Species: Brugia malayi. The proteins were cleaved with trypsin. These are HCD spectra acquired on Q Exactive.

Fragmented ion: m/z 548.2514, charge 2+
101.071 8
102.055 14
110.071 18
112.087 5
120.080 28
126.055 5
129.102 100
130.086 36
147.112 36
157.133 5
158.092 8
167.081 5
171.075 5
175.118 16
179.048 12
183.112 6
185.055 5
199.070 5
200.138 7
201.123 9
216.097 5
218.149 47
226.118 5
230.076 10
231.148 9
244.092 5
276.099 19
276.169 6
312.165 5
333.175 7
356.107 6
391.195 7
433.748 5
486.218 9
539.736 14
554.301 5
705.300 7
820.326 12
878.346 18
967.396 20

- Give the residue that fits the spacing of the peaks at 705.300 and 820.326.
  The difference is 115.026, which corresponds to aspartate (D), residue mass 115.027.

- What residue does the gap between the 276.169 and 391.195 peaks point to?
  Difference 115.026, in line with aspartate (D) (residue mass 115.027).

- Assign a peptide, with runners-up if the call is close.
  KFDNEEDAK
How sure: firm

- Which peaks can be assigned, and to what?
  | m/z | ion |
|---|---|
| 102.06 | E immonium |
| 120.08 | F immonium |
| 129.10 | y1-H2O |
| 130.09 | y1-NH3 |
| 147.11 | y1 |
| 200.14 | y2-H2O |
| 201.12 | y2-NH3 |
| 216.10 | internal-NE-CO |
| 218.15 | y2 |
| 230.08 | internal-DN |
| 244.09 | internal-NE |
| 276.17 | b2 |
| 333.18 | y3 |
| 391.20 | b3 |
| 539.74 | prec-NH3++ |
| 705.30 | y6 |
| 820.33 | y7 |
| 878.35 | b7 |
| 967.40 | y8 |

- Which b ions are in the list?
  b2, b3 and b7.

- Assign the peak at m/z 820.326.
  Assignment for m/z 820.326: y7, i.e. the last 7 residues (DNEEDAK), charge 1+.